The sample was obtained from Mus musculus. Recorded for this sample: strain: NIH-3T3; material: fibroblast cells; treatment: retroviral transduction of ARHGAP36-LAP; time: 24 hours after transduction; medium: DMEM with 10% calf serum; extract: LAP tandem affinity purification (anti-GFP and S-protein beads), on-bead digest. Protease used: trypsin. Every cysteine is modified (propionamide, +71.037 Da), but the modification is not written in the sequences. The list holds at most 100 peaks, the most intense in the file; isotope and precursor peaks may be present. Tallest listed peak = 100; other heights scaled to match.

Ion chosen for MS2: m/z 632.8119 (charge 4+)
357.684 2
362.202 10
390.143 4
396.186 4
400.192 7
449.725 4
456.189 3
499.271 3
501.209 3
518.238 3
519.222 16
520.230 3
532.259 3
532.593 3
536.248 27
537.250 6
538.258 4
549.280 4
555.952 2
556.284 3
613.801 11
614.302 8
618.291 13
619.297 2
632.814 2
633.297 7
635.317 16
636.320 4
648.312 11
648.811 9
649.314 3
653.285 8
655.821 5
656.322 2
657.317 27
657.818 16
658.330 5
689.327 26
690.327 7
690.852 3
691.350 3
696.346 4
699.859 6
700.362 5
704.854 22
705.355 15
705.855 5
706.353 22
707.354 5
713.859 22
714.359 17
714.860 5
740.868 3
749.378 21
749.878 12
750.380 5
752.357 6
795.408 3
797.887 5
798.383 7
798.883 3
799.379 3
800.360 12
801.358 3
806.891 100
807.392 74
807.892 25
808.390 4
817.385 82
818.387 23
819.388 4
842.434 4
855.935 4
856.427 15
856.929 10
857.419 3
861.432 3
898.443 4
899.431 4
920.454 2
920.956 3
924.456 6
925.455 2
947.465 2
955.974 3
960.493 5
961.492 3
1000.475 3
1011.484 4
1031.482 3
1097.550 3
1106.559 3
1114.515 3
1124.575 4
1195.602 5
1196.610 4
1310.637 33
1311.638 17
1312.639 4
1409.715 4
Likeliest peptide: CKPVNTFVHESLADVQ[Ammonia-loss]AVCSQK
Conf.: 65%
Runners-up: none of these (35%)
Annotation: 357.684 -> b6 2+, 362.202 -> y3, 390.143 -> CSQ internal, 400.192 -> y7-H2O 2+, 449.725 -> y8-H2O 2+, 456.189 -> Q[Ammonia-loss]AVC internal, 499.271 -> b4, 518.238 -> y4-H2O, 519.222 -> y4-NH3, 520.230 -> y4-NH3 isotope, 536.248 -> y4, 537.250 -> y4 isotope, 538.258 -> y4 2nd isotope, 549.280 -> b9 2+, 613.801 -> b10 2+, 614.302 -> b10 2+ isotope, 618.291 -> y5-NH3, 619.297 -> y5-NH3 isotope, 632.814 -> precursor 4+, 635.317 -> y5, 636.320 -> y5 isotope, 648.312 -> b11-H2O 2+, 648.811 -> b11-H2O 2+ isotope, 649.314 -> b11-H2O 2+ 2nd isotope, 657.317 -> b11 2+, 657.818 -> b11 2+ isotope, 689.327 -> y6-NH3, 690.327 -> y6-NH3 isotope, 696.346 -> b6-H2O, 704.854 -> b12-H2O 2+, 705.355 -> b12-H2O 2+ isotope, 705.855 -> b12-H2O 2+ 2nd isotope, 706.353 -> y6, 707.354 -> y6 isotope, 713.859 -> b12 2+, 714.359 -> b12 2+ isotope, 714.860 -> b12 2+ 2nd isotope, 740.868 -> b13-NH3 2+, 749.378 -> b13 2+, 749.878 -> b13 2+ isotope, 750.380 -> b13 2+ 2nd isotope, 797.887 -> b14-H2O 2+, 798.383 -> b14-NH3 2+, 798.883 -> b14-NH3 2+ isotope, 799.379 -> b14-NH3 2+ 2nd isotope, 800.360 -> y7-NH3, 801.358 -> y7-NH3 isotope, 806.891 -> b14 2+, 807.392 -> b14 2+ isotope, 807.892 -> b14 2+ 2nd isotope, 808.390 -> b14 2+ 3rd isotope, 817.385 -> y7, 818.387 -> y7 isotope, 819.388 -> y7 2nd isotope, 856.427 -> b15 2+, 856.929 -> b15 2+ isotope, 861.432 -> b7, 898.443 -> y8-H2O, 899.431 -> y8-NH3, 947.465 -> b17 2+, 960.493 -> b8, 961.492 -> b8 isotope, 1031.482 -> y9, 1097.550 -> b9